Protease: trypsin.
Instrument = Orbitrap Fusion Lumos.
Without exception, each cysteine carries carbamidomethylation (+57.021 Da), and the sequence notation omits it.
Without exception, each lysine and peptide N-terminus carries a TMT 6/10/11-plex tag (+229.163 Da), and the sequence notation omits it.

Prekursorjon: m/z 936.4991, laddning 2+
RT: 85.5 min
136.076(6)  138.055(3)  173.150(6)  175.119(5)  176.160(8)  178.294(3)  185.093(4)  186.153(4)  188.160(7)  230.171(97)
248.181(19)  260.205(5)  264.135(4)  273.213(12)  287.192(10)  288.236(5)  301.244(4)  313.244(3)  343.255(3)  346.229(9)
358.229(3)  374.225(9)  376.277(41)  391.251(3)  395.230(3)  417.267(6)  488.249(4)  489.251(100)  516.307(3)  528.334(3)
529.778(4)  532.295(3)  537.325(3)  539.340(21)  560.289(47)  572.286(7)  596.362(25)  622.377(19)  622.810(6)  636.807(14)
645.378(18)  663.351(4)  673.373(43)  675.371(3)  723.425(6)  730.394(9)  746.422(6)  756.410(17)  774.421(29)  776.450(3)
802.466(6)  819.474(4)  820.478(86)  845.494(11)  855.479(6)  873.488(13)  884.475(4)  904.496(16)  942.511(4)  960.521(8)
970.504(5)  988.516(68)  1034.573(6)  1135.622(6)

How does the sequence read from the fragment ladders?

The precursor's neutral mass is 1870.984 Da, given m/z 936.4991 and charge 2+.

From the C-terminus, the y series, with water plus one proton (19.018) as its origin:
y1 376.277: +357.259 = K(+229.16)
y2 539.340: +163.063 = Y
y 884.475: +345.135 = a stretch that the mass alone does not identify
MH+ - last y ion: 987.52 = a stretch that the mass alone does not identify

Reading from the N-terminal end, the b series starts at a proton (1.007):
b1 287.192: +286.185 = G with the terminal +229.16
b2 374.225: +87.033 = S
b3 489.251: +115.026 = D
b4 560.289: +71.038 = A
b5 673.373: +113.084 = L/I
b6 774.421: +101.048 = T
b7 873.488: +99.067 = V
b8 988.516: +115.028 = D

That gives GSDALTVD<345.135>YK; these steps do not settle the rest. Read L as L or I.

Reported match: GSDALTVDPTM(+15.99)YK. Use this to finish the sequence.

- PTM(+15.99): calculated 345.136, observed 345.135
Its calculated mass is 1870.975 Da, and the precursor gives 1870.984.

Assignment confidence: firm
Annotated peaks:
- imm(Y), 136.076
- tag ion, 230.171
- b1+, 287.192
- a2+, 346.229
- b2+, 374.225
- y1+, 376.277
- b3+, 489.251
- a4+, 532.295
- y2+, 539.340
- b4+, 560.289
- y3-CH4SO+, 622.377
- a5+, 645.378
- b5+, 673.373
- y4-CH4SO+, 723.425
- a6+, 746.422
- b6-H2O+, 756.410
- b6+, 774.421
- y5-CH4SO+, 820.478
- a7+, 845.494
- b7-H2O+, 855.479
- b7+, 873.488
- y5+, 884.475
- precursor-CH4SO++, 904.496
- a8+, 960.521
- b8-H2O+, 970.504
- b8+, 988.516
- y7-CH4SO+, 1034.573
- y8-CH4SO+, 1135.622